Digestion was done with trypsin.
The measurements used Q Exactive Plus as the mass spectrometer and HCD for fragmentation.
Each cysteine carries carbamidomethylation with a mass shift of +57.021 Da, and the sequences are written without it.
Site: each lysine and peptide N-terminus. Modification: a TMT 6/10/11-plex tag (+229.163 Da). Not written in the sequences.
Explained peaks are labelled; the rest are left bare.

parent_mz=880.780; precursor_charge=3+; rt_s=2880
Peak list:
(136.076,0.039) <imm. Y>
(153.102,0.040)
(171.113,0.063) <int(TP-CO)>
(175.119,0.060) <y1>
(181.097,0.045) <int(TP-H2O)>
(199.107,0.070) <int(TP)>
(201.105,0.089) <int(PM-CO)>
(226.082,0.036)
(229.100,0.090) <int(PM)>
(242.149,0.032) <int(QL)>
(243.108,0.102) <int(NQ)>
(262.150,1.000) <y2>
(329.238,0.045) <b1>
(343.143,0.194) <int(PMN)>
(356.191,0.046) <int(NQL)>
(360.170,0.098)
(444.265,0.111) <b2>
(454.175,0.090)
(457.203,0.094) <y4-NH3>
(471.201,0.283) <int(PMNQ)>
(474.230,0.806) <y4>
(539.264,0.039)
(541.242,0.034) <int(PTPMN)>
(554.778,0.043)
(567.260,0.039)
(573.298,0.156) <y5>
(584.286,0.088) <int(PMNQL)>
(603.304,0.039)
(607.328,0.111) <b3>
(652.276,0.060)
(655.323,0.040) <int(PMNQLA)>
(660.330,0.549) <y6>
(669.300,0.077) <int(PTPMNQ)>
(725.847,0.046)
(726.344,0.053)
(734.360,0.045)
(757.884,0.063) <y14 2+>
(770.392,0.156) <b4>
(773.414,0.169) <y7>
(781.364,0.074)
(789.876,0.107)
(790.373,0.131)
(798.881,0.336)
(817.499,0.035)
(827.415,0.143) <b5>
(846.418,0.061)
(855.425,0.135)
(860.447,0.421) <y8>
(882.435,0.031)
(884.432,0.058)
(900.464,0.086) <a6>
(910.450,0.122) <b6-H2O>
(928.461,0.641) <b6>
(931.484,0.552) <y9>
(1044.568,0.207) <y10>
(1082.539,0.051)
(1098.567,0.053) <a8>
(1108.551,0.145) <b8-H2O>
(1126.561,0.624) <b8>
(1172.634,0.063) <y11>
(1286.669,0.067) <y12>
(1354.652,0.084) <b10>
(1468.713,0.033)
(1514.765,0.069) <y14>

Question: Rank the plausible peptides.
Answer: VDYYGTPTPMNQLASISVPDSR
Estimated probability: 99%

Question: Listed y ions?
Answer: y1, y2, y4, y5, y6, y7, y8, y9, y10, y11, y12 and y14.

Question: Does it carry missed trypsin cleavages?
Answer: It has none.